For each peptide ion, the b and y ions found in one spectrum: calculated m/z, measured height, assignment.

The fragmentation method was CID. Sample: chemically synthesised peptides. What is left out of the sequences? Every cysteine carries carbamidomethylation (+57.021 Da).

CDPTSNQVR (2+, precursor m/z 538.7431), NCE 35
175.119/0.18 [y1]
274.187/0.04 [y2]
276.065/0.18 [b2]
373.118/0.04 [b3]
401.214/0.26 [y7²⁺]
402.246/0.04 [y3]
474.165/0.16 [b4]
516.289/1.00 [y4]
603.321/0.03 [y5]
675.240/0.05 [b6]
704.369/0.04 [y6]
801.421/0.43 [y7]
803.299/0.06 [b7]
902.367/0.29 [b8]

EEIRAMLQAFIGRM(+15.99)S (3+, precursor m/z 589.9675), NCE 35
205.097/0.01 [y3²⁺]
253.085/0.03 [y2]
259.092/0.01 [b2]
290.150/0.07 [y5²⁺]
300.161/0.01 [b5²⁺]
363.684/0.12 [y6²⁺]
365.681/0.01 [b6²⁺]
372.177/0.01 [b3]
399.202/0.07 [y7²⁺]
409.186/0.07 [y3]
422.223/0.03 [b7²⁺]
463.232/0.06 [y8²⁺]
466.208/1.00 [y4]
486.253/0.17 [b8²⁺]
519.774/0.05 [y9²⁺]
521.771/0.36 [b9²⁺]
528.278/0.04 [b4]
579.292/0.43 [y5]
585.294/0.01 [y10²⁺]
595.305/0.22 [b10²⁺]
599.315/0.01 [b5]
651.847/0.38 [b11²⁺]
680.358/0.08 [b12²⁺]
698.863/0.01 [y12²⁺]
726.360/0.31 [y6]
730.355/0.02 [b6]
755.405/0.06 [y13²⁺]
758.409/0.21 [b13²⁺]
797.397/0.16 [y7]
819.926/0.01 [y14²⁺]
831.926/0.11 [b14²⁺]
843.439/0.04 [b7]
925.456/0.03 [y8]
971.498/0.04 [b8]
1038.540/0.01 [y9]
1042.535/0.10 [b9]
1189.603/0.05 [b10]

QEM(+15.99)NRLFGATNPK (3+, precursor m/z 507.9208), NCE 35
147.113/0.01 [y1]
230.132/0.01 [y4²⁺]
244.166/0.03 [y2]
258.108/0.05 [b2]
265.650/0.01 [y5²⁺]
294.161/0.02 [y6²⁺]
338.148/0.01 [b5²⁺]
358.208/0.01 [y3]
367.695/0.03 [y7²⁺]
405.144/0.01 [b3]
424.237/0.01 [y8²⁺]
459.256/0.03 [y4]
468.224/0.02 [b7²⁺]
496.735/0.05 [b8²⁺]
502.288/1.00 [y9²⁺]
519.187/0.01 [b4]
530.293/0.02 [y5]
532.253/0.01 [b9²⁺]
559.309/0.03 [y10²⁺]
582.777/0.04 [b10²⁺]
587.315/0.15 [y6]
632.827/0.04 [y11²⁺]
675.288/0.01 [b5]
688.325/0.01 [b12²⁺]
697.348/0.01 [y12²⁺]
734.383/0.06 [y7]
788.372/0.01 [b6]
847.467/0.01 [y8]
935.440/0.01 [b7]
1003.568/0.01 [y9]
1164.547/0.01 [b10]

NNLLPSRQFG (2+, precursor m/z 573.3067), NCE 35
223.108/0.02 [y2]
229.093/0.09 [b2]
342.177/0.43 [b3]
346.180/0.01 [y6²⁺]
351.166/0.01 [y3]
398.227/0.01 [b7²⁺]
455.261/0.38 [b4]
459.264/0.01 [y8²⁺]
462.257/0.02 [b8²⁺]
507.267/0.01 [y4]
516.285/0.01 [y9²⁺]
535.791/0.20 [b9²⁺]
552.314/0.01 [b5]
594.299/0.01 [y5]
639.346/0.01 [b6]
691.352/1.00 [y6]
795.447/0.02 [b7]
804.436/0.22 [y7]
917.520/0.05 [y8]
923.506/0.04 [b8]
1031.563/0.01 [y9]
1070.574/0.01 [b9]